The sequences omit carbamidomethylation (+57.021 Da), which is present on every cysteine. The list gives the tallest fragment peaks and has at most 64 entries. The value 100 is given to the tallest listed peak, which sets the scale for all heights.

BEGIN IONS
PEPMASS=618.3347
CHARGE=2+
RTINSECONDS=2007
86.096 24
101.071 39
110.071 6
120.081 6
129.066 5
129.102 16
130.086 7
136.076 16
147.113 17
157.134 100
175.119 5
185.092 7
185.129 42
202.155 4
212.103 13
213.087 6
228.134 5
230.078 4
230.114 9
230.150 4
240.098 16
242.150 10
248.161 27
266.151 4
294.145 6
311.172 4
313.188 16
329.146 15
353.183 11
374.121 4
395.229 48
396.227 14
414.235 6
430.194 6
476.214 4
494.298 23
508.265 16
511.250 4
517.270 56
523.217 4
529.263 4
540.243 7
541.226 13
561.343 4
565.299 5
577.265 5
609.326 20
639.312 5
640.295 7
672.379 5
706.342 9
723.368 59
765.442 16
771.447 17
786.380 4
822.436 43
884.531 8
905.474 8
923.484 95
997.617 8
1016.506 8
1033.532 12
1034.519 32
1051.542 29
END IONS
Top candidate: ALQTVNDVFTK
Confidence: very high, 99%
Modifications: none | Share of listed intensity explained: 78% | Measured neutral mass: 1234.655 Da | Order not fixed by the main ion series: A1-L2
Peak assignments: [(86.096, "imm L/I"), (101.071, "imm Q"), (120.081, "imm F"), (129.102, "y1-H2O"), (130.086, "y1-NH3"), (147.113, "y1"), (157.134, "a2"), (185.129, "b2"), (212.103, "int QT-H2O"), (230.078, "int ND"), (230.114, "int QT"), (230.150, "y2-H2O"), (242.150, "int LQ"), (248.161, "y2"), (313.188, "b3"), (329.146, "int VND"), (353.183, "y6-H2O^2"), (395.229, "y3"), (396.227, "b4-H2O"), (414.235, "b4"), (430.194, "int TVND"), (476.214, "int NDVF"), (494.298, "y4"), (517.270, "y9-H2O^2"), (609.326, "y5"), (706.342, "y6-NH3"), (723.368, "y6"), (822.436, "y7"), (905.474, "y8-H2O"), (923.484, "y8"), (1033.532, "y9-H2O"), (1034.519, "y9-NH3"), (1051.542, "y9")]

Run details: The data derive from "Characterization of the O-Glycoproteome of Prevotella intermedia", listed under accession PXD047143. This one is from Prevotella intermedia ATCC 25611 = DSM 20706. Sample conditions: strain: ATCC 25611. The digesting enzyme was trypsin. For these measurements the instrument was Orbitrap Fusion Lumos.